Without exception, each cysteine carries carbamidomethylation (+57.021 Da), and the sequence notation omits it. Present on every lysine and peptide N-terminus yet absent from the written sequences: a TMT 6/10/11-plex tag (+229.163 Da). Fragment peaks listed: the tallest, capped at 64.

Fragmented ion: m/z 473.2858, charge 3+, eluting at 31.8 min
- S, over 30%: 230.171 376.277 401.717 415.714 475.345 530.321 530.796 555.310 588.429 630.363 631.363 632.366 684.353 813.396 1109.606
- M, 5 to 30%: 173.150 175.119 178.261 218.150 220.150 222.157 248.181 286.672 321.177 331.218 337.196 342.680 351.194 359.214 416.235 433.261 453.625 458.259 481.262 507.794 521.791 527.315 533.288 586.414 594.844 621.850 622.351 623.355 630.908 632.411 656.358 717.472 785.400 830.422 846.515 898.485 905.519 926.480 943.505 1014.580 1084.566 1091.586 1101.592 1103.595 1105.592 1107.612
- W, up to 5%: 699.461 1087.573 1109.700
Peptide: EGREEIVK [99%]
Chemical formula: C56[13C]8H110N14[15N]2O19; Precursor error: +0.9 ppm; Share of listed intensity explained: 50%; Cleavages seen: 7 of 7; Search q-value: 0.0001; Protein match: Acetoacetyl-CoA synthetase (Aacs, A0A8C2MQ59); Position in protein: 121-128; Observed mass: 1416.836 Da; Residues whose order the peaks leave open: none
Identified fragments: 376.277: y1 +K, 475.345: y2 +V, 588.429: y3 +I, 717.472: y4 +E, 846.515: y5 +E, 530.321: y7^2 +GR, 359.214: b1 +E, 416.235: b2 +G, 286.672: b3^2 +R, 351.194: b4^2 +E, 830.422: b5 +E, 415.714: b5^2, 943.505: b6 +I, 521.791: b7^2 +V, 699.461: y4-H2O, 555.310: b3-NH3, 684.353: b4-NH3, 342.680: b4-NH3^2, 813.396: b5-NH3, 926.480: b6-NH3, 331.218: a1, 230.171: intact tag

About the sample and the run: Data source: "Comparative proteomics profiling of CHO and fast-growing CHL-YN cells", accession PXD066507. This one is from Cricetulus griseus. Recorded for this sample: tmt channels: CHO-K1-IgG cells, CHL-YN-IgG cells, lung tissue (triplicates); fraction: 24. Protease: trypsin. How were the spectra acquired? On Orbitrap Fusion Lumos, using HCD.